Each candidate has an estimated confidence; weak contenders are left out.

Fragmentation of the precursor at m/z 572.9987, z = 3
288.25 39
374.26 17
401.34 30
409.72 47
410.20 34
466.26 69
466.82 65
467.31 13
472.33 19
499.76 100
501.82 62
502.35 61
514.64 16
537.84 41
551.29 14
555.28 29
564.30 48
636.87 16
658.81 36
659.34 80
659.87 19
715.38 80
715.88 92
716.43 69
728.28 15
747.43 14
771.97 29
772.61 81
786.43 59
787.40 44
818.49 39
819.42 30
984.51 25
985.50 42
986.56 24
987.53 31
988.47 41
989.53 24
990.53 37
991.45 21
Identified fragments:
* 288.25 = y(2)
* 374.26 = b(4) 2+
* 401.34 = y(3)
* 466.26 = b(6) 2+
* 472.33 = y(4)
* 501.82 = b(7) 2+
* 659.34 = b(10) 2+
* 715.88 = b(11) 2+
* 747.43 = b(4)
* 771.97 = b(12) 2+
* 786.43 = y(7)
* 818.49 = b(5)
* 984.51 = b(7)-H2O
Top candidate: (tmtpro)-EALEAIADQAILR, 90%
Molecular formula: C69[13C]7H130N18[15N]2O24
Explained intensity: 35%
Bond coverage: 8 of 12
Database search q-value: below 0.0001
Organism: Streptomyces formicae
Stretches of unproven order: E1-E4, D8-Q9

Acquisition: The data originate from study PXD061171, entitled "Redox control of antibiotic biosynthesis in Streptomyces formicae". The sample was taken from Streptomyces formicae. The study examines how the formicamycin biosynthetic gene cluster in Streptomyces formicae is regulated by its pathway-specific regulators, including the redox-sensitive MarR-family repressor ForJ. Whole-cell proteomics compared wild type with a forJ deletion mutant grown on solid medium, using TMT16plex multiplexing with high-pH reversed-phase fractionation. Protein cleavage by trypsin. The spectra come from Orbitrap Eclipse, and fragmentation was by CID. The fragment scans are low resolution (about ±0.5 m/z).